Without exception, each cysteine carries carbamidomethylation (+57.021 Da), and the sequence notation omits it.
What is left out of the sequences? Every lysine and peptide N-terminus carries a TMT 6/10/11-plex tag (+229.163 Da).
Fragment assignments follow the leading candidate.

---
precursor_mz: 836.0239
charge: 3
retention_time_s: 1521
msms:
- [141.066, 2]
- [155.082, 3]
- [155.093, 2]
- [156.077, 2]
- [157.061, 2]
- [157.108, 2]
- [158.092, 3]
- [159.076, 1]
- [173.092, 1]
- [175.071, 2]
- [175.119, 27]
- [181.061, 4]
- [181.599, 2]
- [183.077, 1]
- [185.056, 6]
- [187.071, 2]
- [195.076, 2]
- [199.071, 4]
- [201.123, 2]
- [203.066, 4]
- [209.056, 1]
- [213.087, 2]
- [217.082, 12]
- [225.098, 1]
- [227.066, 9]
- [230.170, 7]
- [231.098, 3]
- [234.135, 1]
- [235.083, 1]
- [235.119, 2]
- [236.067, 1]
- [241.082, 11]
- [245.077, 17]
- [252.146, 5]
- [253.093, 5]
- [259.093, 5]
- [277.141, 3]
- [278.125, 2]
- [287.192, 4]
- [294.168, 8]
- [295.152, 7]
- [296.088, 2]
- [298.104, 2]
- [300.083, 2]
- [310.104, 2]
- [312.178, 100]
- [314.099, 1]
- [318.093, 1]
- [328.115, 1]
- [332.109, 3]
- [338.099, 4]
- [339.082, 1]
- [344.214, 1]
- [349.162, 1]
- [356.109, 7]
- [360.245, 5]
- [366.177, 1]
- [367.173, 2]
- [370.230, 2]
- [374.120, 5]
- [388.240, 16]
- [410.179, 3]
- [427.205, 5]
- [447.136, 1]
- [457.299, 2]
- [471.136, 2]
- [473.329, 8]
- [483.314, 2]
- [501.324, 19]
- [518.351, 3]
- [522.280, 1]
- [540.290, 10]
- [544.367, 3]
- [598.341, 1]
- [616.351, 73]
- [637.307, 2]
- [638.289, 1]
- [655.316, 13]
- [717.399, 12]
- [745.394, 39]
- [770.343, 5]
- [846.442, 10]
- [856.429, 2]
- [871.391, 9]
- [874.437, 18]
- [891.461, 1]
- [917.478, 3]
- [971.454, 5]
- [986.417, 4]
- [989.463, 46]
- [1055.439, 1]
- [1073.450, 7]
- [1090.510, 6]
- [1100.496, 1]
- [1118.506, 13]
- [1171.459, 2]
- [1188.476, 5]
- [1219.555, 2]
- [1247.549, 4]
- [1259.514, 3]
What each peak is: y1 +R 175.119 | y2 +H 312.178 | y3 +D 427.205 | y4 +I 540.290 | y5 +D 655.316 | y6 +D 770.343 | y7 +T 871.391 | y8 +D 986.417 | y9 +S 1073.450 | y10 +D 1188.476 | y11 +A 1259.514 | b1 +G 287.192 | b2 +T 388.240 | b3 +L 501.324 | b4 +D 616.351 | b5 +E 745.394 | b6 +E 874.437 | b7 +D 989.463 | b8 +E 1118.506 | b9 +E 1247.549 | y1-H2O 157.108 | y1-NH3 158.092 | y2-H2O 294.168 | y2-NH3 295.152 | y3-NH3 410.179 | y4-H2O 522.280 | y5-H2O 637.307 | y5-NH3 638.289 | y9-H2O 1055.439 | y10-NH3 1171.459 | b2-H2O 370.230 | b3-H2O 483.314 | b4-H2O 598.341 | b6-H2O 856.429 | b7-H2O 971.454 | b8-H2O 1100.496 | a2 360.245 | a3 473.329 | a5 717.399 | a6 846.442 | a8 1090.510 | a9 1219.555 | int AD-CO 159.076 | int DS-CO 175.071 | int DS-H2O 185.056 | int AD 187.071 | int DT-H2O 199.071 | int DS 203.066 | int DT 217.082 | int DH-CO 225.098 | int DE-H2O 227.066 | int EE-CO 231.098 | int EE-H2O 241.082 | int DE 245.077 | int DH 253.093 | int EE 259.093 | int DSD-H2O 300.083 | int DTD-H2O 314.099 | int DSD 318.093 | int DTD 332.109 | int DEE-H2O 356.109 | int IDH 366.177 | int DEE 374.120 | int DTDD 447.136 | whole tag 230.170
Suggested sequence: GTLDEEDEEADSDTDDIDHR
Conf.: high, 99%
Alternatives: none close
Modified residues: only the fixed ones; Molecular formula: C96[13C]4H153N26[15N]O48; Calculated mass: 2505.0466 Da; Mass error: +1.3 ppm; Share of listed intensity explained: 89%; Organism: Rattus norvegicus

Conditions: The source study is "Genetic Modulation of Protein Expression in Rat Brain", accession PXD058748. Sample source (organism): Rattus norvegicus. Conditions of this sample: material: whole brain. The sample was digested using trypsin. The instrument in this experiment was Orbitrap Fusion; ions were fragmented by HCD.